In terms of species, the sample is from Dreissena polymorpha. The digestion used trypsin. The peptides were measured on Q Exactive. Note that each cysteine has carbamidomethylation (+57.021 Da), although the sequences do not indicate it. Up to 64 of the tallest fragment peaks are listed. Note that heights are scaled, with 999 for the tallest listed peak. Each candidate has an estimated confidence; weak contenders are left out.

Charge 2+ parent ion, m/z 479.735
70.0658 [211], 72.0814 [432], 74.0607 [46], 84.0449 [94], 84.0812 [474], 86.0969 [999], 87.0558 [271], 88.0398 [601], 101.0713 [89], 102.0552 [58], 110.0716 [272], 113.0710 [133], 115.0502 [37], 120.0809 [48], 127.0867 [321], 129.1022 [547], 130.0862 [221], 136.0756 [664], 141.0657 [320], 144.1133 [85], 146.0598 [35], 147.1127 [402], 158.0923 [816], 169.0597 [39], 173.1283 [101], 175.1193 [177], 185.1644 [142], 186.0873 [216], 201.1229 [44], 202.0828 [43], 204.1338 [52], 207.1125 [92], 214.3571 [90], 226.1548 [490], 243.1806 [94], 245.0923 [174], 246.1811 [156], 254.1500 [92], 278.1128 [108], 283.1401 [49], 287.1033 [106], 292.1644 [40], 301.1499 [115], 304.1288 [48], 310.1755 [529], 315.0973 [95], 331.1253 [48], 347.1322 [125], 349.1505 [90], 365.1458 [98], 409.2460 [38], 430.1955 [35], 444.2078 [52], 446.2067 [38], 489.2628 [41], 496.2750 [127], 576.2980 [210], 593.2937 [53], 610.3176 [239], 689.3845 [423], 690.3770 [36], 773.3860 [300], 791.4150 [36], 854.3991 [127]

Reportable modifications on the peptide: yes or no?
No, nothing to report.

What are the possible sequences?
- NAYNSVYK 99%

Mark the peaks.
a2 at 158.09 | Y immonium at 136.08 | y1-H2O at 129.10 | y2 at 310.18 | K-NH3 immonium at 84.08 | V immonium at 72.08 | y1 at 147.11 | y6 at 773.39 | a1 at 87.06 | y5 at 610.32 | y1-NH3 at 130.09 | b2 at 186.09 | y4 at 496.28 | int. YNS-H2O at 347.13 | int. NSV at 301.15 | int. YNS at 365.15 | b3 at 349.15 | y5-NH3 at 593.29 | int. NSV-H2O at 283.14 | y2-H2O at 292.16 | b2-NH3 at 169.06 | y3 at 409.25

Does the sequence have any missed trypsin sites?
Count: 0.

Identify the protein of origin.
Uncharacterized protein (DPMN_007433, A0A9D4MVU8), residues 157 to 164.

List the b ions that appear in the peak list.
b2 and b3.

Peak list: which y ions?
y1, y2, y3, y4, y5 and y6.